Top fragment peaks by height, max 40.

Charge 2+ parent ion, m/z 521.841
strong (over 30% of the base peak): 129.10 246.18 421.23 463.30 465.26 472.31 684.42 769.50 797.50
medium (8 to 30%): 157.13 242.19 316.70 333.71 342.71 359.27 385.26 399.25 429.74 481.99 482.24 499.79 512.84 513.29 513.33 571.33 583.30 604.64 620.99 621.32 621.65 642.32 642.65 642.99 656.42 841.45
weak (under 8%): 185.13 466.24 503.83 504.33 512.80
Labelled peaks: 246.18: y2 +KV; 359.27: y3 +L; 571.33: b5; 684.42: b6 +I; 342.71: b6++; 797.50: b7 +L; 399.25: b7++; 463.30: b8++ +K; 333.71: b6-H2O++; 656.42: a6; 769.50: a7; 512.84: precursor-H2O++
Call: RQTGKILKV (probable)
Monoisotopic mass: 1041.6659 Da | Intensity explained: 42% | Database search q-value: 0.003 | From protein: Arginine--tRNA ligase, cytoplasmic (RARS1, P54136) | Species: Homo sapiens | Measured neutral mass: 1041.667 Da

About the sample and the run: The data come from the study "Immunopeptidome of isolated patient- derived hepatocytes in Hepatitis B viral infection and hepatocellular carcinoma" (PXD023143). Material from Homo sapiens was analysed. Recorded for this sample: extract: HLA-I bound peptides (immunoprecipitation). Enzyme field: none; sample not digested. MS/MS on Orbitrap Fusion Lumos, fragmentation by HCD.